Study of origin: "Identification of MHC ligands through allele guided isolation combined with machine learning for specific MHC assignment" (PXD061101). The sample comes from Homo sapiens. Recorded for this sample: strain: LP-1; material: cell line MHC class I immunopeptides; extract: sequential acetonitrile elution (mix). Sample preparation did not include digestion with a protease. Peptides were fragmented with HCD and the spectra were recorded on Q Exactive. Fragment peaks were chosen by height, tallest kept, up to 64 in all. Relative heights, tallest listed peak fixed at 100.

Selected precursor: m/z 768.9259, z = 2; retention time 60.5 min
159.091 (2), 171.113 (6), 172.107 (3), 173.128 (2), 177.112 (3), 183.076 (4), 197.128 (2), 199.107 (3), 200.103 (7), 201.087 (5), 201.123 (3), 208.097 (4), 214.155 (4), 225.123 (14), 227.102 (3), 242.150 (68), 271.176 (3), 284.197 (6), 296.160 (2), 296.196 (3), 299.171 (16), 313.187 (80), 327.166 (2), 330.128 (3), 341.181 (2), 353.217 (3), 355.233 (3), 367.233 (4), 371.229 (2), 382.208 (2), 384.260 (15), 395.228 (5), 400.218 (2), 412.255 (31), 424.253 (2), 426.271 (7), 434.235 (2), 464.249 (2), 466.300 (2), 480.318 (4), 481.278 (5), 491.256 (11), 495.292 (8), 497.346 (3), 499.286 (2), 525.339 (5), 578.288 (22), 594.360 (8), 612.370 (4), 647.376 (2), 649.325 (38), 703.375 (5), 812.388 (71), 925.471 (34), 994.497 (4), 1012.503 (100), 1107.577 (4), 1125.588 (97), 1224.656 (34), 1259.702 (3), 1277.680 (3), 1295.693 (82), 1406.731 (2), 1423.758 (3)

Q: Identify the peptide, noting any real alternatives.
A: IQAVLSLYASGRTTG
Certainty: 0.99

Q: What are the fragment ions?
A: 434.235 = y4, 491.256 = y5, 578.288 = y6, 649.325 = y7, 812.388 = y8, 925.471 = y9, 1012.503 = y10, 1125.588 = y11, 1224.656 = y12, 1295.693 = y13, 1423.758 = y14, 242.150 = b2, 313.187 = b3, 412.255 = b4, 525.339 = b5, 612.370 = b6, 1259.702 = b12, 994.497 = y10-H2O, 1107.577 = y11-H2O, 1277.680 = y13-H2O, 1406.731 = y14-NH3, 703.375 = y14-H2O^2, 225.123 = b2-NH3, 296.160 = b3-NH3, 395.228 = b4-NH3, 594.360 = b6-H2O, 214.155 = a2, 384.260 = a4, 497.346 = a5, 171.113 = int AV, 172.107 = int QA-CO, 173.128 = int LS-CO, 200.103 = int QA, 201.123 = int LS, 284.197 = int AVL, 299.171 = int QAV, 371.229 = int AVLS